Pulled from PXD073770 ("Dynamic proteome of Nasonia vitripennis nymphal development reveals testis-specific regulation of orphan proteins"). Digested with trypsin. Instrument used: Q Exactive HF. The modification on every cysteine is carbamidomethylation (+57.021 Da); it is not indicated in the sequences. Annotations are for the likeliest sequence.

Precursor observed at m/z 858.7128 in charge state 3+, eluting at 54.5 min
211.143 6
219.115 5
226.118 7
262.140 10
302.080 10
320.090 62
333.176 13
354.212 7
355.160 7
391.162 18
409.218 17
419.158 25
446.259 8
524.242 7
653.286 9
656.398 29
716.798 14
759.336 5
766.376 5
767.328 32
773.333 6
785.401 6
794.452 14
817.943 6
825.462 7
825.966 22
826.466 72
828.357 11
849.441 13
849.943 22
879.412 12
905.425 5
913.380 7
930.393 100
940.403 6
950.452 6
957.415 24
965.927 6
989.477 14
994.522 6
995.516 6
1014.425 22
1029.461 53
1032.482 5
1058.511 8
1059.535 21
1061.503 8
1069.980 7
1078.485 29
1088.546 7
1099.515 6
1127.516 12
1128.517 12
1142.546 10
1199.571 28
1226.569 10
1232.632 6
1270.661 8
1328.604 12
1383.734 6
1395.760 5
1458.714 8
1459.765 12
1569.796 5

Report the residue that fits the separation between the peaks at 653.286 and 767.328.
The separation is 114.042, consistent with asparagine (N) at residue mass 114.043.

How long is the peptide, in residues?
22 residues in total.

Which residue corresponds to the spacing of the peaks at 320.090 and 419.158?
Subtraction gives 99.068, which matches the residue mass of valine (V) (99.068).

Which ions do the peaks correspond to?
y3 +SFR 409.218, y4 +D 524.242, y5 +E 653.286, y6 +N 767.328, y7 +Y 930.393, y8 +V 1029.461, y9 +L 1142.546, y10 +G 1199.571, y11 +E 1328.604, y16^2 965.927, y18^2 +PQ 1078.485, b3 +N(+0.98)GM(+15.99) 320.090, b4 +V 419.158, b13^2 716.798, b14^2 +L 773.333, y16-17^2 957.415, y18-17^2 1069.980, b3-18 302.080, b4-64 355.160, a4 391.162, int PQ 226.118, int PQK 354.212

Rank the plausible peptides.
N(+0.98)GM(+15.99)VPQKGQCEEGLVYNEDSFR [highly likely]